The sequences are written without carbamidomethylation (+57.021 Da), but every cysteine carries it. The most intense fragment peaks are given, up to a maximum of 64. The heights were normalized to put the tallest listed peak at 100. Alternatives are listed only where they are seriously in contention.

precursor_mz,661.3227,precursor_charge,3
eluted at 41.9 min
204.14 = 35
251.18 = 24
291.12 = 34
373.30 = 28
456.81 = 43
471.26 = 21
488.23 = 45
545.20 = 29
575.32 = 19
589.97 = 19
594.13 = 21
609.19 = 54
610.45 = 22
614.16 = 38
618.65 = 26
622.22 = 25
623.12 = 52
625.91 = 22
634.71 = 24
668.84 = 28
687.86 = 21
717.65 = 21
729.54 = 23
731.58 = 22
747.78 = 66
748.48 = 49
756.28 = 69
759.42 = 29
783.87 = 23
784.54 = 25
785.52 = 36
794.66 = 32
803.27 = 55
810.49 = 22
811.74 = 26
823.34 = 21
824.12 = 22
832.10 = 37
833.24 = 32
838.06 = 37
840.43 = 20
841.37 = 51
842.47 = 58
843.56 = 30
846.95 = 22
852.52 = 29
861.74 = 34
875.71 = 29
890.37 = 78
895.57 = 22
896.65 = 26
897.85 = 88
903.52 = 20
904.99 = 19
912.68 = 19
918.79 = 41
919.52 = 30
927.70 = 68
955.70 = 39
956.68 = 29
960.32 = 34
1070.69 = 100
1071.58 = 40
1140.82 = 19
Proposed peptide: DSERPSGILDRFSGSSSGK - 99%
Modified residues: none; Calculated mass: 1980.9501 Da; Precursor mass error: -1.9 ppm; Intensity explained: 40%; Order not fixed by the main ion series: S2-R4, P5-I8, L9-D10, S13-G14
Peaks accounted for: 204.14: y(2); 291.12: y(3); 609.19: y(7); 756.28: y(8); 456.81: y(9)^2; 747.78: y(15)^2; 623.12: y(18)^3; 488.23: b(4); 842.47: b(8); 1070.69: b(10); 614.16: b(11)^2; 759.42: b(14)^2; 803.27: b(15)^2; 918.79: b(18)^2; 471.26: b(4)-17; 890.37: y(17)^2 or b(17)^2; 843.56: b(8)+i; 1071.58: b(10)+i

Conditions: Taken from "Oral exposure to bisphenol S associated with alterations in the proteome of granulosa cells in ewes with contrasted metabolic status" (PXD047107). Sampled organism(s): Ovis aries. Granulosa cells lysed in SDS buffer; 50 µg protein run on SDS-PAGE, cut into 4 strips, in-gel reduced, alkylated, trypsin digested, C18 cleaned; nanoLC (C18, 90 min gradient) on LTQ Orbitrap Velos Pro, positive DDA top-20 CID. Sample details: strain: Ile-de-France; material: granulosa cells from preovulatory follicles; fraction: gel band 4. The enzyme used for digestion was trypsin. Instrument of acquisition: LTQ Orbitrap Velos. Fragment masses are of low resolution, good to about 0.5 m/z.